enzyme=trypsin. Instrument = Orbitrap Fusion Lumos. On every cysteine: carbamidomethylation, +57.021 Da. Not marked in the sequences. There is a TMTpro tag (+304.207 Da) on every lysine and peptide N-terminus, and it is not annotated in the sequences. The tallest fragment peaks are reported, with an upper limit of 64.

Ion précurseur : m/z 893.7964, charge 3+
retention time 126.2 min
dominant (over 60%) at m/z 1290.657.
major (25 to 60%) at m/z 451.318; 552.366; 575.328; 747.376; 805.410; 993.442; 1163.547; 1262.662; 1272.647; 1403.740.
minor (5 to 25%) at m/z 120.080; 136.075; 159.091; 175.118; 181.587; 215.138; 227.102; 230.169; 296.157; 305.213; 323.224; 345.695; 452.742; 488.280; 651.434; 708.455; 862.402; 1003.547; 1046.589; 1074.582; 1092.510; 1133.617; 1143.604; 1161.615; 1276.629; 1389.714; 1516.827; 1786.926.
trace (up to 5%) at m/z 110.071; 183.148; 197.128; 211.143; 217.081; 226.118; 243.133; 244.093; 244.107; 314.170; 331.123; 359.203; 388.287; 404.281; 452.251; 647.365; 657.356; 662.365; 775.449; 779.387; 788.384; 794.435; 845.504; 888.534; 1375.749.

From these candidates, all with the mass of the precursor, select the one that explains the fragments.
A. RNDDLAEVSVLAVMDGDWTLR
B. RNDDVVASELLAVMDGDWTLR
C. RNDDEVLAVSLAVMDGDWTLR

B, namely RNDDVVASELLAVMDGDWTLR.

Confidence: very strong
What each peak is: b9 1290.657; b4 805.410; b10 1403.740; y6 747.376; y4 575.328; y10 1163.547; b9-H2O 1272.647; y8 993.442; a9 1262.662; b8 1161.615; b7 1074.582; b6 1003.547; y9 1092.510; b8-H2O 1143.604; imm. W 159.091; y11 1276.629; y1 175.118; y7 862.402; cleaved tag 305.213; b11 1516.827; a8 1133.617; b3 2+ 345.695; b5 2+ 452.742; a7 1046.589; y12 1389.714; int TL 215.138; int EL 243.133; int SE 217.081; b4-NH3 788.384; a10 1375.749; b12 2+ 794.435; int DVV 314.170; int TL-H2O 197.128